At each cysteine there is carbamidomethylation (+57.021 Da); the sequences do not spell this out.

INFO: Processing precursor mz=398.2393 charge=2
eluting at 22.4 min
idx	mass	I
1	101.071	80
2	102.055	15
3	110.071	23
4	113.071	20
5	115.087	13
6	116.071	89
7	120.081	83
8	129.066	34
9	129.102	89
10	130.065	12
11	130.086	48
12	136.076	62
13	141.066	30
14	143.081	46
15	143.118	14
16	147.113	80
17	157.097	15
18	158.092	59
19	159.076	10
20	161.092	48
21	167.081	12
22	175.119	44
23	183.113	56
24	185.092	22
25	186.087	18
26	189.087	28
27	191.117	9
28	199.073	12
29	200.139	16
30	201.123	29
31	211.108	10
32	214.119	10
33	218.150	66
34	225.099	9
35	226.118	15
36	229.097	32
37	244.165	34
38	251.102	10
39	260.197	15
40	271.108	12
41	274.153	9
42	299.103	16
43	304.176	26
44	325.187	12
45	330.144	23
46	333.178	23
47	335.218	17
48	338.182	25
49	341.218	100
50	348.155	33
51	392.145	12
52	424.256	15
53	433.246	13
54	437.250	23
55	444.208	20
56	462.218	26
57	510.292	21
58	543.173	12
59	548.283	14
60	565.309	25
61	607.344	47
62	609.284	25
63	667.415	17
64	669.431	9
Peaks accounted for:
341.22 y3
129.10 y1-H2O
147.11 y1
101.07 a2
158.09 a3
130.09 y1-NH3
244.17 y2
129.07 b2
437.25 b6-H2O
186.09 b3
667.42 y7
214.12 internal GGV
225.10 b4-H2O
Plausible peptides:
#1 GAGGVIPPK | 0.99
Elemental formula: C36H62N10O10 | Theoretical neutral mass: 794.4650 Da | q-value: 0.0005 | Precursor neutral mass: 794.464 Da | Residues the ladder does not order: G1-A2, G4-I6

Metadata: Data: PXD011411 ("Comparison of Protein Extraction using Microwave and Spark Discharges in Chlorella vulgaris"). Species of origin: Chlorella vulgaris. Sample conditions: material: whole cells; treatment: spark discharge; extract: pellet; time: directly processed. Protease used: trypsin. MS instrument: Q Exactive | fragmentation: HCD.